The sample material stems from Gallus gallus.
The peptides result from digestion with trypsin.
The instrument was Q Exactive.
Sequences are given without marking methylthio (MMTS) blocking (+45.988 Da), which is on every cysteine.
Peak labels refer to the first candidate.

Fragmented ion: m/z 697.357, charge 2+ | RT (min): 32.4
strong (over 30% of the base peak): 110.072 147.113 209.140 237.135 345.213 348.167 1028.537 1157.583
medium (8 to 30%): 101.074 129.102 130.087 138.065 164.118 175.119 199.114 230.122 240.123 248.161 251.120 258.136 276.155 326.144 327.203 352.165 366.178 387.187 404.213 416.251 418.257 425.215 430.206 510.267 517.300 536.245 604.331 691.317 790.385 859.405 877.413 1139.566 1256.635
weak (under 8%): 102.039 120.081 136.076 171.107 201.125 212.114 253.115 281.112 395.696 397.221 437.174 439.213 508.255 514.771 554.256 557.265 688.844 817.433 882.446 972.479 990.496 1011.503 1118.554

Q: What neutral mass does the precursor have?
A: 1392.699 Da, calculated as (m/z − 1.00728) × 2.

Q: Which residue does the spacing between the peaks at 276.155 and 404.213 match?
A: The gap equals 128.058 and corresponds to glutamine (Q), which has a residue mass of 128.059.

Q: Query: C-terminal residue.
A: The residue is lysine (K).

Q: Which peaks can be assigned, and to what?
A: a2 = 209.14, immonium H = 110.07, b2 = 237.14, b3-H2O = 348.17, y9 = 1028.54, y1 = 147.11, y10 = 1157.58, y1-H2O = 129.10, y5 = 604.33, b3 = 366.18, y1-NH3 = 130.09, y10-H2O = 1139.57, y3-NH3 = 387.19, y2 = 276.16, b8-H2O = 859.41, y3 = 404.21, b6 = 691.32, PNNV internal = 425.22, b8 = 877.41, b8-H2O 2+ = 430.21, y11 = 1256.64, b7 = 790.39, y4 = 517.30, PNN internal = 326.14, b9 = 990.50, b10 = 1118.55, precursor-NH3 2+ = 688.84, y9-NH3 = 1011.50, y9 2+ = 514.77, b8 2+ = 439.21, SI internal = 201.13, b9-H2O = 972.48, y7 = 817.43, b7 2+ = 395.70

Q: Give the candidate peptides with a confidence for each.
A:
1) HVEPNNVSIQEK: very strong, 99%

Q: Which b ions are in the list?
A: b2, b3, b6, b7, b8, b9 and b10.

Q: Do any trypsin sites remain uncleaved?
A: No missed sites.

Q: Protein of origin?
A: Hydroxyacylglutathione hydrolase, mitochondrial (HAGH, Q5ZI23), residues 235 to 246.